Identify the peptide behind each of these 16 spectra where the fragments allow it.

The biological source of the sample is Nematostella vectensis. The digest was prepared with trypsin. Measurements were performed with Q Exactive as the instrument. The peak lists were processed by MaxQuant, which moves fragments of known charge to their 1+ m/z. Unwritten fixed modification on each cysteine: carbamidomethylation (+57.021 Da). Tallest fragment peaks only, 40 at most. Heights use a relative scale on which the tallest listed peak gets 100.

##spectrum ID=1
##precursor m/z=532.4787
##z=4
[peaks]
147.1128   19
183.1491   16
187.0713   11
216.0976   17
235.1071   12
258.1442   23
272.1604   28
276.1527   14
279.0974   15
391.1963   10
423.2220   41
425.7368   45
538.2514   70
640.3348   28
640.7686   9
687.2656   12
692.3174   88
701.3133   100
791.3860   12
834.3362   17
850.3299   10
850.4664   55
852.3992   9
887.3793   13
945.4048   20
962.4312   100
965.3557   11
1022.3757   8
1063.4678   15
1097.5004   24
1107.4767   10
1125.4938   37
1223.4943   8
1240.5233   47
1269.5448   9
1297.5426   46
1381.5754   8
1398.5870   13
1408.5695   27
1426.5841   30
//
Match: KFDEGRNDYDGEYDFEK
Estimated confidence: very strong
Competing matches: none close
Protein's organism: Nematostella vectensis
Interpreted peaks:
- b(8), 962.4312
- y(5), 701.3133
- y(4), 538.2514
- b(10), 1240.5233
- b(11), 1297.5426
- y(3), 423.2220
- b(9), 1125.4938
- b(12), 1426.5841
- b(12)-H2O, 1408.5695
- a(9), 1097.5004
- y(2)-H2O, 258.1442
- b(8)-NH3, 945.4048
- y(1), 147.1128
- DY internal, 279.0974
- y(2), 276.1527
- a(12), 1398.5870
- y(7), 887.3793
- EG internal, 187.0713
- b(3), 391.1963
- b(9)-H2O, 1107.4767
- b(11)-NH3++, 640.7686
- a(11), 1269.5448
- b(10)-NH3, 1223.4943

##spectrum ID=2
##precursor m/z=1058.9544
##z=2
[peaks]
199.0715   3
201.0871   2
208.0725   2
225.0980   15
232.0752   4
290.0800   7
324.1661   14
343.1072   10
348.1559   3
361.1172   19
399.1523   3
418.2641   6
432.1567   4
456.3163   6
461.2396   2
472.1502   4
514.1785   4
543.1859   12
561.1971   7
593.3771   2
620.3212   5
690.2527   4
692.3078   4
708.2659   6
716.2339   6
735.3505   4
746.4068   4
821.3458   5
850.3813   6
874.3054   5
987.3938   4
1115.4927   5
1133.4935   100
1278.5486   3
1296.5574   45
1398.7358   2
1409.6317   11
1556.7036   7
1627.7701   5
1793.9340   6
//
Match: EACEAFLYPADDDSDSAIK
Estimated confidence: very strong
Competing matches: none close
Protein's organism: Nematostella vectensis
Interpreted peaks:
- y(11), 1133.4935
- y(12), 1296.5574
- b(3), 361.1172
- b(5)-H2O, 543.1859
- y(13), 1409.6317
- b(3)-H2O, 343.1072
- b(5), 561.1971
- CE internal, 290.0800
- y(14), 1556.7036
- y(8), 850.3813
- b(6), 708.2659
- y(4), 418.2641
- y(6), 620.3212
- y(11)-H2O, 1115.4927
- b(7), 821.3458
- y(15), 1627.7701
- b(4)-H2O, 472.1502
- b(6)-H2O, 690.2527
- AC internal, 232.0752
- ACEA internal, 432.1567
- PADDD internal, 514.1785
- y(7), 735.3505
- EAF internal, 348.1559
- PADD internal, 399.1523
- y(12)-H2O, 1278.5486
- b(2), 201.0871
- EAFL internal, 461.2396

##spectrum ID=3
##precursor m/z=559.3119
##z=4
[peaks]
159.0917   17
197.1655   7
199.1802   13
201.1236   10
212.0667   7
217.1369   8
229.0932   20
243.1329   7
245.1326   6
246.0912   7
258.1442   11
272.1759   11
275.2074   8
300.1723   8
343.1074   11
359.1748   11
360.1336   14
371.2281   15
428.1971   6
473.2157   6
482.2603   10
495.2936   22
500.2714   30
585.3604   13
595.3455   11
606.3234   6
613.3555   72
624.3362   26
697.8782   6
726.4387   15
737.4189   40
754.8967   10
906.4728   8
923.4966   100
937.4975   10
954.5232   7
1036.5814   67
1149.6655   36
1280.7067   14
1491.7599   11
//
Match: KELEILNNMLIWLEGYKK
Estimated confidence: very strong
Competing matches: none close
Protein's organism: Nematostella vectensis
Interpreted peaks:
- y(7), 923.4966
- b(5), 613.3555
- y(8), 1036.5814
- y(6), 737.4189
- y(9), 1149.6655
- b(4), 500.2714
- y(5), 624.3362
- y(4), 495.2936
- NN internal, 229.0932
- imm. W, 159.0917
- b(3), 371.2281
- b(6), 726.4387
- NNM internal, 360.1336
- y(10), 1280.7067
- a(5), 585.3604
- b(5)-H2O, 595.3455
- IW-CO internal, 272.1759
- b(2), 258.1442
- y(12)-NH3, 1491.7599
- NML internal, 359.1748
- b(4)-H2O, 482.2603
- y(12)++, 754.8967
- b(8)-NH3, 937.4975
- ML-CO internal, 217.1369
- y(7)-NH3, 906.4728
- IW internal, 300.1723
- y(2), 275.2074
- b(8), 954.5232
- EL internal, 243.1329
- NM internal, 246.0912
- y(5)-H2O, 606.3234
- LNNM internal, 473.2157
- ML internal, 245.1326
- y(11)++, 697.8782

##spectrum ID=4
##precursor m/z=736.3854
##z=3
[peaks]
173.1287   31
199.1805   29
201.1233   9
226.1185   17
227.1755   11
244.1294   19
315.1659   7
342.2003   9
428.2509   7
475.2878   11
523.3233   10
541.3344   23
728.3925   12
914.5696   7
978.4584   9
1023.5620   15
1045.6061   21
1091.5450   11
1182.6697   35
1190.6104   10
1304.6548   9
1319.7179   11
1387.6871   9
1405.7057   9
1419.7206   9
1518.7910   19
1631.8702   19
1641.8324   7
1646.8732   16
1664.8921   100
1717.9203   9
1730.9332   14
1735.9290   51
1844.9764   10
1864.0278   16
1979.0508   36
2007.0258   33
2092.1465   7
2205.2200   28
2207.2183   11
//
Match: TVDLDYTTLDKLTPEINAGK
Estimated confidence: weak
Competing matches: none close
Interpreted peaks:
- y(18), 2007.0258
- a(2), 173.1287
- y(15)-NH3, 1646.8732
- y(7), 728.3925
- b(2), 201.1233

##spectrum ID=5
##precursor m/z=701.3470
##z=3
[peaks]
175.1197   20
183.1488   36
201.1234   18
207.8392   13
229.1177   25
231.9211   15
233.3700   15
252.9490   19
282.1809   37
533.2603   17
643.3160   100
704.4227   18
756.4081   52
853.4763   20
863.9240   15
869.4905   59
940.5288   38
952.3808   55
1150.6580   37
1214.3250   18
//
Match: QMDDEGYIPIALIASFYR
Estimated confidence: strong
Competing matches: none close
Protein's organism: Nematostella vectensis
Interpreted peaks:
- y(5), 643.3160
- y(7), 869.4905
- b(8), 952.3808
- y(6), 756.4081
- y(8), 940.5288
- PIA internal, 282.1809
- y(10), 1150.6580
- y(1), 175.1197

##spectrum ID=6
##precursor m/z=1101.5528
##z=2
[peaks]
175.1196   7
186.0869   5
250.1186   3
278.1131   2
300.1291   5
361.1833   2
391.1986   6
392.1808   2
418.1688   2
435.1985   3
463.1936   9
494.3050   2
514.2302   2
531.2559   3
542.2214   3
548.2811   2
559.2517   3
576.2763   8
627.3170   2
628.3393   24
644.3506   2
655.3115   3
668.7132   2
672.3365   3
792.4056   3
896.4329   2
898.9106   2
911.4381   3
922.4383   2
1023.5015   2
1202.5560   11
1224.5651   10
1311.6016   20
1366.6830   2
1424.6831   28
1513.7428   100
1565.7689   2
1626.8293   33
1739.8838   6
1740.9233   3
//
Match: ANNYILPTLYQGMYNAVTR
Estimated confidence: strong
Competing matches: none close
Protein's organism: Nematostella vectensis
Interpreted peaks:
- y(13), 1513.7428
- y(14), 1626.8293
- y(10), 1202.5560
- b(4), 463.1936
- b(5), 576.2763
- y(1), 175.1196
- NYI internal, 391.1986
- b(3), 300.1291
- b(2), 186.0869
- a(4), 435.1985
- b(5)-NH3, 559.2517
- y(8), 911.4381
- b(6)-NH3, 672.3365
- NY-CO internal, 250.1186
- a(5), 548.2811
- NY internal, 278.1131

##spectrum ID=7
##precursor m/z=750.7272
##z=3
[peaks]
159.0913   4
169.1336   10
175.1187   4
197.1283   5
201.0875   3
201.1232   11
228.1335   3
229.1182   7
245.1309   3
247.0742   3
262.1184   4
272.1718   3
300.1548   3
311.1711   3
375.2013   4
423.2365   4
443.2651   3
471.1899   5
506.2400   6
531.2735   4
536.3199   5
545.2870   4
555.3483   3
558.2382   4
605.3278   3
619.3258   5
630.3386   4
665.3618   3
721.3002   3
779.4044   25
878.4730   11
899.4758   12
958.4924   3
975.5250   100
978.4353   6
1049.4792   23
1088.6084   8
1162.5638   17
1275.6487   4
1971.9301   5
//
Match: DLAEEYKEAILPVNELFTR
Estimated confidence: very strong
Competing matches: none close
Protein's organism: Nematostella vectensis
Interpreted peaks:
- y(8), 975.5250
- y(6), 779.4044
- b(9), 1049.4792
- b(10), 1162.5638
- y(7), 878.4730
- a(2), 201.1232
- PV-CO internal, 169.1336
- y(9), 1088.6084
- b(2), 229.1182
- b(8), 978.4353
- y(4), 536.3199
- PV internal, 197.1283
- y(1), 175.1187
- b(11), 1275.6487
- b(5), 558.2382
- y(3), 423.2365
- y(5), 665.3618
- y(8)-NH3, 958.4924
- b(6), 721.3002
- AE internal, 201.0875
- PVN internal, 311.1711
- b(3), 300.1548

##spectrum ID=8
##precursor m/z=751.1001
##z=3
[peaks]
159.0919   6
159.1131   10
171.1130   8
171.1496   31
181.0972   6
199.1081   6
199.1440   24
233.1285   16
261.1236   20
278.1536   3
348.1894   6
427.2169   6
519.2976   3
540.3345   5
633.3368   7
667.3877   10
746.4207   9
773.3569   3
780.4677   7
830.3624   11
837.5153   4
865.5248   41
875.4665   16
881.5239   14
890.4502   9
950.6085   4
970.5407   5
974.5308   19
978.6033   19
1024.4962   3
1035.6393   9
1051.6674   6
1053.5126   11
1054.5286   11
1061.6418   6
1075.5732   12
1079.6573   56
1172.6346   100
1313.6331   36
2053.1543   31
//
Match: VVISRPVNLTPTVELNGLAMK
Estimated confidence: very strong
Competing matches: none close
Protein's organism: Nematostella vectensis
Interpreted peaks:
- y(11), 1172.6346
- b(10), 1079.6573
- b(8), 865.5248
- y(19), 2053.1543
- a(2), 171.1496
- b(2), 199.1440
- y(2)-NH3, 261.1236
- y(9), 974.5308
- b(9), 978.6033
- y(8), 875.4665
- y(10), 1075.5732
- y(7), 746.4207
- GL internal, 171.1130
- y(6), 633.3368
- PTVE internal, 427.2169
- TP internal, 199.1081
- TP-H2O internal, 181.0972
- a(10), 1051.6674
- b(10)-H2O, 1061.6418
- b(10)++, 540.3345
- y(18)++, 970.5407
- a(9), 950.6085
- y(2), 278.1536
- y(5), 519.2976

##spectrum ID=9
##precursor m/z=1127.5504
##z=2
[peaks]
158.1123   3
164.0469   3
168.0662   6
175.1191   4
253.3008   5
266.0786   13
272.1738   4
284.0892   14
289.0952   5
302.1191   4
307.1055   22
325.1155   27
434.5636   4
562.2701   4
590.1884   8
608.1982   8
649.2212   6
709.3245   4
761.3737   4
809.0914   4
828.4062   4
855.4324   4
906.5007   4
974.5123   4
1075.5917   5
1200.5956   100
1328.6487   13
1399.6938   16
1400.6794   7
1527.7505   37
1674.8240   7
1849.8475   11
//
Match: MTSLFFGAAQPESAQSNALQR
Estimated confidence: strong
Competing matches: none close
Protein's organism: Nematostella vectensis
Interpreted peaks:
- y(11), 1200.5956
- y(15), 1527.7505
- y(13), 1399.6938
- y(12), 1328.6487
- y(16), 1674.8240
- y(1), 175.1191
- y(9), 974.5123
- b(3)-H2O, 302.1191
- b(5)-H2O, 562.2701

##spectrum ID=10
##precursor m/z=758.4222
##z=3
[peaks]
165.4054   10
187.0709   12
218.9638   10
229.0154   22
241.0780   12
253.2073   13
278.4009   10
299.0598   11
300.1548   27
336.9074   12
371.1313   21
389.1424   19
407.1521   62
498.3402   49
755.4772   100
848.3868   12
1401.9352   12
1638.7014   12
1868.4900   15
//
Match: DALVDSLFCLLASLGTVPIIR
Estimated confidence: weak
Competing matches: none close
Interpreted peaks:
- y(7), 755.4772
- y(4), 498.3402
- b(3), 300.1548
- b(2), 187.0709

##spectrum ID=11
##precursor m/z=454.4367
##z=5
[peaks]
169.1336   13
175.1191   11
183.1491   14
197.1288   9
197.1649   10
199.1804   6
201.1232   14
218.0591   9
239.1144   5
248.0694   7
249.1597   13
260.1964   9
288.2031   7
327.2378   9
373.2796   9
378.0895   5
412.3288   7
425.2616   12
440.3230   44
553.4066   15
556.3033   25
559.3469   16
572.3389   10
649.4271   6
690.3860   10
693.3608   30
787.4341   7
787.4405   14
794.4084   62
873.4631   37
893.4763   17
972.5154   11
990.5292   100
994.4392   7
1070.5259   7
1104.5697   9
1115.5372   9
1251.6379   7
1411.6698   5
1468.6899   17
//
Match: KVVLLSCGCFNPVTHMHLR
Estimated confidence: very strong
Competing matches: none close
Protein's organism: Nematostella vectensis
Interpreted peaks:
- y(8), 990.5292
- y(6), 794.4084
- b(4), 440.3230
- y(5), 693.3608
- y(4), 556.3033
- y(7), 893.4763
- y(12), 1468.6899
- b(5), 553.4066
- LS internal, 201.1232
- PV-CO internal, 169.1336
- y(3), 425.2616
- y(8)-H2O, 972.5154
- y(1), 175.1191
- CG internal, 218.0591
- y(9), 1104.5697
- b(3), 327.2378
- PV internal, 197.1288
- y(18)++, 1070.5259
- a(4), 412.3288
- y(10), 1251.6379
- SC internal, 248.0694
- y(2), 288.2031
- y(11), 1411.6698
- TH internal, 239.1144
- CGC internal, 378.0895

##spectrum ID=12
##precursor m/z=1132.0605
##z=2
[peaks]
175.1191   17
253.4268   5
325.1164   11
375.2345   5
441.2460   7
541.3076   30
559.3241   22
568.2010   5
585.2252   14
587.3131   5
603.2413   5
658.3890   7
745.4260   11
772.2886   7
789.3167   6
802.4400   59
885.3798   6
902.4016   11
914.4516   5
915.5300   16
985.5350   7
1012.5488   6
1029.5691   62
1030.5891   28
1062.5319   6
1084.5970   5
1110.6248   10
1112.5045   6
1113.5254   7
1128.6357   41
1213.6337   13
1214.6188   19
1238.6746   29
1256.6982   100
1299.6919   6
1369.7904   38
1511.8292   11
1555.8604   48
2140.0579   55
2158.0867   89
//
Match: TNDGSQWLQVNLGNITM[Oxidation]VTR
Estimated confidence: strong
Competing matches: none close
Protein's organism: Nematostella vectensis
Interpreted peaks:
- y(5)-CH4SO, 559.3241
- y(1), 175.1191
- b(6)-H2O, 585.2252
- b(8), 902.4016
- b(7)-NH3, 772.2886
- b(10)-NH3, 1112.5045
- b(7), 789.3167
- b(8)-NH3, 885.3798
- y(3), 375.2345
- b(6), 603.2413

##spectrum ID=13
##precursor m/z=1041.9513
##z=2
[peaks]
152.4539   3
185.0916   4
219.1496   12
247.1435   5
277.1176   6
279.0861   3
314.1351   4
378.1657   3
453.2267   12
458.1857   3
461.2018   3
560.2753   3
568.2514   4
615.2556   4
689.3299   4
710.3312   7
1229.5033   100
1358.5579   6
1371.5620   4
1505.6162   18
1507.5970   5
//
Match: FVTTEFEPCFDAADFMR
Estimated confidence: strong
Competing matches: none close
Protein's organism: Nematostella vectensis
Interpreted peaks:
- y(10), 1229.5033
- y(12), 1505.6162
- y(3), 453.2267
- a(2), 219.1496
- y(6), 710.3312
- EF internal, 277.1176
- y(11), 1358.5579
- b(2), 247.1435
- y(10)++, 615.2556
- y(4), 568.2514
- b(5)-H2O, 560.2753
- TEF internal, 378.1657

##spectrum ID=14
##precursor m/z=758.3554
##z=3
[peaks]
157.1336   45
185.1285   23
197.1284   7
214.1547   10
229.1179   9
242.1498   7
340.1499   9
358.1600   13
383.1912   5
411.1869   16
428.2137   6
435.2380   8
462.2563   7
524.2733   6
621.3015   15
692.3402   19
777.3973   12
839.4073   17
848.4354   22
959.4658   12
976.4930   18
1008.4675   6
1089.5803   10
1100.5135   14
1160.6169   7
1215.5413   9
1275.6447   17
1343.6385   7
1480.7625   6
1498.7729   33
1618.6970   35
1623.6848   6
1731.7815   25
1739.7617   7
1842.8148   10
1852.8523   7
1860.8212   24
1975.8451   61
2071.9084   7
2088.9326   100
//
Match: AILDEICDKDGGFFAGECKK
Estimated confidence: very strong
Competing matches: none close
Protein's organism: Nematostella vectensis
Interpreted peaks:
- y(18), 2088.9326
- y(17), 1975.8451
- a(2), 157.1336
- y(14), 1618.6970
- y(15), 1731.7815
- y(16), 1860.8212
- b(2), 185.1285
- y(6), 692.3402
- y(7), 839.4073
- y(5), 621.3015
- y(10), 1100.5135
- LDE internal, 358.1600
- y(16)-H2O, 1842.8148
- LDE-H2O internal, 340.1499
- y(11), 1215.5413
- LD internal, 229.1179
- y(3), 435.2380
- y(12), 1343.6385
- y(18)-NH3, 2071.9084
- b(5)-H2O, 524.2733

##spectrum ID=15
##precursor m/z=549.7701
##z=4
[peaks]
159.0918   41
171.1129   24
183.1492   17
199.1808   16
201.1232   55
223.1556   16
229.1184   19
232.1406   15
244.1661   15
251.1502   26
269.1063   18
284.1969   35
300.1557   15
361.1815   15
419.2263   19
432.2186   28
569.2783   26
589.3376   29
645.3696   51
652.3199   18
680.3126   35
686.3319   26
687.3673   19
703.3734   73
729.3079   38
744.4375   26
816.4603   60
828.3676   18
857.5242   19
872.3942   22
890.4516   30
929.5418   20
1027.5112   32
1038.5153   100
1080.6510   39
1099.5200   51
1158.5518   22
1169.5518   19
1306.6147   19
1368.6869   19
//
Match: HLENWPLHMPIVCHAEGR
Estimated confidence: very strong
Competing matches: none close
Interpreted peaks:
- y(9), 1038.5153
- imm. W, 159.0918
- y(6), 729.3079
- b(5), 680.3126
- b(8), 1027.5112
- b(7), 890.4516
- y(4), 432.2186
- b(2), 251.1502
- y(5), 569.2783
- b(9), 1158.5518
- y(10), 1169.5518
- b(11), 1368.6869
- y(11), 1306.6147
- HM internal, 269.1063
- a(5), 652.3199
- a(2), 223.1556
- y(2), 232.1406
- y(3), 361.1815

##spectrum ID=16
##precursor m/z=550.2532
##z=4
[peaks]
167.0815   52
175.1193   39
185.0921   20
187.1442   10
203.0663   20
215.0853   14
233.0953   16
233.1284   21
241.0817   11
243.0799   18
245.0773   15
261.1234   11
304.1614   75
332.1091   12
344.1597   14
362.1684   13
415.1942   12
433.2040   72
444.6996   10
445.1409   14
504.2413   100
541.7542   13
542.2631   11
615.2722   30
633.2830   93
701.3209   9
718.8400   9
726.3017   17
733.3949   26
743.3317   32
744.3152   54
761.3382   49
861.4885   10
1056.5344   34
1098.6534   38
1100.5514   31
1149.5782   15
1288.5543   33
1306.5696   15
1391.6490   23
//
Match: EMSDEDKKPYTIQEAEER
Estimated confidence: strong
Competing matches: none close
Protein's organism: Nematostella vectensis
Interpreted peaks:
- y(4), 504.2413
- y(5), 633.2830
- y(2), 304.1614
- y(3), 433.2040
- y(6)-NH3, 744.3152
- y(6), 761.3382
- y(1), 175.1193
- y(6)-H2O, 743.3317
- y(5)-H2O, 615.2722
- PY-CO internal, 233.1284
- SD internal, 203.0663
- b(2)-H2O, 243.0799
- a(2), 233.0953
- DE internal, 245.0773
- b(11)-H2O, 1306.5696
- PYT-H2O internal, 344.1597
- b(4)-H2O, 445.1409
- PYT internal, 362.1684
- SDE internal, 332.1091
- y(3)-H2O, 415.1942
- PY internal, 261.1234